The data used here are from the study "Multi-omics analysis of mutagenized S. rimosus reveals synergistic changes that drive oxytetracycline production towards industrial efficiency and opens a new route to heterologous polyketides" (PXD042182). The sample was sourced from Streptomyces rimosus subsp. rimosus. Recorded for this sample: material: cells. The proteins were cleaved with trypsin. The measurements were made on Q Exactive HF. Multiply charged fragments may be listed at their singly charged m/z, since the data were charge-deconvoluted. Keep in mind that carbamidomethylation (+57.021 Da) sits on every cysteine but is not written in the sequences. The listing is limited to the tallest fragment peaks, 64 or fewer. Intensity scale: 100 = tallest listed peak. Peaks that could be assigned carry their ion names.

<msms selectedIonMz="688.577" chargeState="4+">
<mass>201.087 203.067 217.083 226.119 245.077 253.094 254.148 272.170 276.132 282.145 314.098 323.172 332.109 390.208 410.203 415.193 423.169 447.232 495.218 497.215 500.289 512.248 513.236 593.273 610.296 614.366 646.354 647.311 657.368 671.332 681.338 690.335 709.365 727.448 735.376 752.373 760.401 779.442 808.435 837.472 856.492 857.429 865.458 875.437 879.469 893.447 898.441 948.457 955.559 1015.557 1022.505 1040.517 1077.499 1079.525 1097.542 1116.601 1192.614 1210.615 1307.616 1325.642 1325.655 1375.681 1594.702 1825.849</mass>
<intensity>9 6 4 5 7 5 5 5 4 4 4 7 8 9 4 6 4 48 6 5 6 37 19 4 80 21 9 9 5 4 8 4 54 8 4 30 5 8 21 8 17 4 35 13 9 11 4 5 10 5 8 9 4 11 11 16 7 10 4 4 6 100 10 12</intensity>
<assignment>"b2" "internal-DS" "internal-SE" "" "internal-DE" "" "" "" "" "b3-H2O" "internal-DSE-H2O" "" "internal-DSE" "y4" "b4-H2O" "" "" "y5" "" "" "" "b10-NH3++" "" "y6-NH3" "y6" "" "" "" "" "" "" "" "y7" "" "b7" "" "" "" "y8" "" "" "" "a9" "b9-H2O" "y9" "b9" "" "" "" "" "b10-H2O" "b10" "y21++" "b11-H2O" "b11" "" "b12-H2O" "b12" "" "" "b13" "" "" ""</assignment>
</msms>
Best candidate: EAVQAVHSAFGLDSESDEAVVYGGTGR [99%]
Monoisotopic mass: 2750.2784 Da
Observed mass: 2750.279 Da
Order taken from the database: E1-A2, V3-V6, S8-A9, S14-E18, G24-R27